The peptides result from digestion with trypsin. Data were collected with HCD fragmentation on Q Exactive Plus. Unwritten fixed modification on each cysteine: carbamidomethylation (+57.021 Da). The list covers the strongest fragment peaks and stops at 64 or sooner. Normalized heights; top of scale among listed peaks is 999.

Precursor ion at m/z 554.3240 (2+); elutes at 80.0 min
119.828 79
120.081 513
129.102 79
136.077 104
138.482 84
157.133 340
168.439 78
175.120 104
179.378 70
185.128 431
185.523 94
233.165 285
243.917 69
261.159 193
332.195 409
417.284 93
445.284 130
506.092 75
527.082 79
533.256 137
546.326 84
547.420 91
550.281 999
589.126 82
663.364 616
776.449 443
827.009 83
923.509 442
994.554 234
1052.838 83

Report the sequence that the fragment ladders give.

The neutral mass of the precursor (m/z 554.3240, 2+) is 1106.633 Da.

y ladder as read from the C-terminus, with water plus a proton (19.018) as the base:
y1 175.120: +156.102 = R
y? 550.281: +375.161 = a stretch of undetermined residues
y? 663.364: +113.083 = L/I
y? 776.449: +113.085 = L/I
y? 923.509: +147.060 = F
y? 994.554: +71.045 = A
Interval from the last y ion to the full peptide (MH+): 113.09 = L/I

b ladder from the N-terminus, baseline proton = 1.007:
b2 185.128: +184.121 = possibly A + L/I
b3 332.195: +147.067 = F
b4 445.284: +113.089 = L/I

These steps get as far as LAFLL{375.161}R, leaving the gaps open. Each L may be isoleucine.

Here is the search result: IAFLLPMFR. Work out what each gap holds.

- PMF: calculated 375.162, observed 375.161
Peptide mass: 1106.631 Da (calculated).

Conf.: high
Peak labels: 175.12 (y1), 550.28 (y4), 663.36 (y5), 776.45 (y6), 923.51 (y7), 994.55 (y8), 185.13 (b2), 332.20 (b3), 445.28 (b4), 533.26 (y4-NH3), 157.13 (a2), 417.28 (a4), 233.17 (FL-CO internal), 261.16 (FL internal), 120.08 (immonium F)